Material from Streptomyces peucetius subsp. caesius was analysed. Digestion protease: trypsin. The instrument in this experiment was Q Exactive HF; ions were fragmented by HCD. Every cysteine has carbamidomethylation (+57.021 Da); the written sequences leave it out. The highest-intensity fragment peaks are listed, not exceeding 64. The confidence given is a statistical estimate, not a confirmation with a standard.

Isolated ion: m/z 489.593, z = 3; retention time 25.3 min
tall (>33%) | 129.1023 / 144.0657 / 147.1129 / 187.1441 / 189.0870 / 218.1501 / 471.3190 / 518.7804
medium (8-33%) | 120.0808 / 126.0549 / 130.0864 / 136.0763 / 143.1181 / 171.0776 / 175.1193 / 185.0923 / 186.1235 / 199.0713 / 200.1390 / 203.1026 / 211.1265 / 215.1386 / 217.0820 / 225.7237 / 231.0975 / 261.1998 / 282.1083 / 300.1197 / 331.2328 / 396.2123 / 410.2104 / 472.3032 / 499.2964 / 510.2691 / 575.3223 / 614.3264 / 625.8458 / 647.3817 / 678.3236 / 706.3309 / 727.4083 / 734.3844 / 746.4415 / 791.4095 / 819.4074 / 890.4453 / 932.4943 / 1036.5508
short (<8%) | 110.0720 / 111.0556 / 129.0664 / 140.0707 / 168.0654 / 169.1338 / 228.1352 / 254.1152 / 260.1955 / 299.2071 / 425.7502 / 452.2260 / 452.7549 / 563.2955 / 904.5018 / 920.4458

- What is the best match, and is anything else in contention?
    DTTLGEERPHLAK [confident, 99%]

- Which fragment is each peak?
  - y(1) +K, 147.11
- y(2) +A, 218.15
- y(3) +L, 331.23
- y(7)++, 425.75
- y(9) +GE, 1036.55
- y(9)++, 518.78
- y(10)++ +L, 575.32
- y(11)++ +T, 625.85
- b(2) +DT, 217.08
- y(1)-H2O, 129.10
- y(1)-NH3, 130.09
- y(2)-H2O, 200.14
- y(9)-NH3++, 510.27
- b(2)-H2O, 199.07
- b(3)-H2O, 300.12
- a(2), 189.09
- immonium H, 110.07